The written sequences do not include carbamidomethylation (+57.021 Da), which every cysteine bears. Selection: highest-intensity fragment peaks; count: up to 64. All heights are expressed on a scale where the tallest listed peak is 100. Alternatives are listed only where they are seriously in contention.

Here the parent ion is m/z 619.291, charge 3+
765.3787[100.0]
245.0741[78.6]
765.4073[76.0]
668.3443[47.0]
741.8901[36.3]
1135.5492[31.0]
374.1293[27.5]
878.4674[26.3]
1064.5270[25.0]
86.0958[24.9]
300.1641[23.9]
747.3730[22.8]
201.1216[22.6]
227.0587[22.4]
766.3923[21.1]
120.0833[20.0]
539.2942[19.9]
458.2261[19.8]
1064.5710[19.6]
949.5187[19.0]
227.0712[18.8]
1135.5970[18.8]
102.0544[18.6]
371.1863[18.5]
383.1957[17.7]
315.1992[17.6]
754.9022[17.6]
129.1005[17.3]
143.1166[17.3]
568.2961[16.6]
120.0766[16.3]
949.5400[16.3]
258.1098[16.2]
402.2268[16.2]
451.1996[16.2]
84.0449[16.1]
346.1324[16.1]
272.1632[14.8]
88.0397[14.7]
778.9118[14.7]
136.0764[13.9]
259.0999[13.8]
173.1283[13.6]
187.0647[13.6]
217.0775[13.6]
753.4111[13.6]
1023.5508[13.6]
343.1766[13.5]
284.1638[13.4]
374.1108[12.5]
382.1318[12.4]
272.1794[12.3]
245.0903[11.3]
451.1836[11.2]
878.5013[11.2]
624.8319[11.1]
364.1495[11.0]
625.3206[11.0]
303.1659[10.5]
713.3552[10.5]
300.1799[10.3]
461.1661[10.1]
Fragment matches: 84.0449 [immonium E-H2O] | 86.0958 [immonium L/I] | 88.0397 [immonium D] | 102.0544 [a1] | 120.0833 [immonium F] | 129.1005 [y1-H2O] | 201.1216 [y2-NH3] | 217.0775 [a2] | 245.0741 [b2] | 315.1992 [y3] | 364.1495 [internal EFS] | 374.1108 [b3] | 383.1957 [y7++] | 402.2268 [y4] | 539.2942 [y5] | 568.2961 [y11++] | 624.8319 [y12++] | 668.3443 [y6] | 741.8901 [y14++] | 747.3730 [y7-H2O] | 765.3787 [y7] | 878.4674 [y8] | 949.5187 [y9] | 1064.5270 [y10] | 1135.5492 [y11]
Best hit: [Acetyl]-SDEFSLADALPEHSPAK, almost certain, 99%
Modified residues: acetylation on the N-terminus; Explained intensity: 51%; Cleavages seen: 12 of 16; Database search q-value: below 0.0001; Source protein: MAPK-interacting and spindle-stabilizing protein-like (MAPK1IP1L, Q8NDC0); Protein positions: 2-18; Precursor neutral mass: 1854.851 Da

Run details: The sample material stems from Homo sapiens. Tryptic digest of 4 µg cell lysate injected directly on a 2 m, 100 µm i.d. monolithic silica C18 capillary column; 8 h gradient at 500 nL/min; TripleTOF 5600; UniProt search, 1% FDR. Digestion enzyme: trypsin. Tandem mass spectra were obtained on TripleTOF 5600.